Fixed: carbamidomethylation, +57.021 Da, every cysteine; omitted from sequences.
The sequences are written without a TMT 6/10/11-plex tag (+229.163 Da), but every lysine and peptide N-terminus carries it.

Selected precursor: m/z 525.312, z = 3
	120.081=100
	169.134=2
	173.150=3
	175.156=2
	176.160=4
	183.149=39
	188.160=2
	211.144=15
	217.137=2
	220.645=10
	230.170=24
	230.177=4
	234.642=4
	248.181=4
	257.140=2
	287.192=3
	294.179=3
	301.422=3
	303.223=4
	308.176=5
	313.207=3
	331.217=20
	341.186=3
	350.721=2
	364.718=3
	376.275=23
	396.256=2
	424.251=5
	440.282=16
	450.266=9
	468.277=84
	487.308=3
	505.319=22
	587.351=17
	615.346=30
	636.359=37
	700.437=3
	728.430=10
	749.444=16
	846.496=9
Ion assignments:
376.275	y1 +K
505.319	y2 +E
636.359	y3 +M
749.444	y4 +L
846.496	y5 +P
331.217	b1 +T
468.277	b2 +H
234.642	b2^2
615.346	b3 +F
308.176	b3^2
728.430	b4 +L
364.718	b4^2
487.308	y2-H2O
450.266	b2-H2O
303.223	a1
440.282	a2
587.351	a3
700.437	a4
183.149	internal LP-CO
211.144	internal LP
120.081	imm(F)
230.170	tag ion
Ranking:
* THFLPLMEK (confidence 0.99)
Bond coverage: 8 of 8
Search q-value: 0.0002
Source protein: Ryanodine receptor 2 (Ryr2, E9Q401)
Residues: 3316-3324
Species: Mus musculus
Precursor neutral mass: 1572.914 Da

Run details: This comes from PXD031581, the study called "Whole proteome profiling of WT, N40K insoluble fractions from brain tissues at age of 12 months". Sample source (organism): Mus musculus. Sample conditions: run type: fraction series; material: hippocampus; time: 12 months of age; extract: RIPA-insoluble fraction (8 M urea, 2% SDS); tmt mix: wild type and N40K transgenic; fraction: 33. Peptides were produced with trypsin as the protease. Note that the data were acquired on Q Exactive HF with HCD fragmentation.